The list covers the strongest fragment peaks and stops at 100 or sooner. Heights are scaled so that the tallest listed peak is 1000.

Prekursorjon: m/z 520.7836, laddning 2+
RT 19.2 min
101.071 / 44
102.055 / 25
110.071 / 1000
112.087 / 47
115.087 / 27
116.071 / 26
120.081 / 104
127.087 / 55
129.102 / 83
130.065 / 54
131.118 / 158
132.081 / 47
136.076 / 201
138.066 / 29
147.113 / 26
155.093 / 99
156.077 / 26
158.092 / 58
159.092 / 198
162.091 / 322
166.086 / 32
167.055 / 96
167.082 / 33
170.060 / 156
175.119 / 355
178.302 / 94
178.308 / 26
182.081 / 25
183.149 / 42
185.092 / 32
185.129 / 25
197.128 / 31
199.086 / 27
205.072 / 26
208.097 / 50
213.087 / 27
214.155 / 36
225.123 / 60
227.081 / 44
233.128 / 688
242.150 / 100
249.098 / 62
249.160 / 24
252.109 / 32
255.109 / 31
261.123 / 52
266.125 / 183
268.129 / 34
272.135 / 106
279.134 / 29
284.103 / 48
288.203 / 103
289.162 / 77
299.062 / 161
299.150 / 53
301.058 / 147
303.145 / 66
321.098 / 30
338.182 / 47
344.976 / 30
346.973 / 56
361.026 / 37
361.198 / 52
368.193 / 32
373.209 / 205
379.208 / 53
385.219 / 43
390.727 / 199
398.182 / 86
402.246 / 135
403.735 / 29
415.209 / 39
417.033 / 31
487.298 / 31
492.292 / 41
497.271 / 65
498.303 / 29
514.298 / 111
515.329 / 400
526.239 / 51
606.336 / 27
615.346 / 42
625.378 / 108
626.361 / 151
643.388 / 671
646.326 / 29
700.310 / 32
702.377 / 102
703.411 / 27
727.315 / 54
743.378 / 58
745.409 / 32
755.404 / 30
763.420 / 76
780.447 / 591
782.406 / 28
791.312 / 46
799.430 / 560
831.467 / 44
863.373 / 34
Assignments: 101.07 = immonium Q, 110.07 = immonium H, 112.09 = immonium R-NH3, 158.09 = y1-NH3, 175.12 = y1, 197.13 = b2-CH4SO, 214.16 = int. QI-CO, 233.13 = a2, 242.15 = int. QI, 261.12 = b2, 266.13 = int. HQ, 288.20 = y2, 379.21 = int. HQI, 385.22 = y3-NH3, 390.73 = y6++, 398.18 = b3, 402.25 = y3, 498.30 = y4-NH3, 515.33 = y4, 526.24 = b4, 626.36 = y5-NH3, 643.39 = y5, 763.42 = y6-NH3, 780.45 = y6
Putative IDs:
1. LM[Oxidation]HQINLR (0.90)
Elemental formula: C44H77N15O12S | Calculated monoisotopic mass: 1039.5597 Da | Share of listed intensity explained: 50% | Bond coverage: 6 of 7 | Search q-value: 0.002 | Measured neutral mass: 1039.553 Da | Peptide ends: one end was not made by the enzyme

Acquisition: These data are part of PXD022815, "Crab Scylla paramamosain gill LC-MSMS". The material is from Scylla paramamosain. The proteins were cleaved with trypsin. Tandem mass spectra were obtained on Orbitrap Fusion Lumos by means of HCD fragmentation.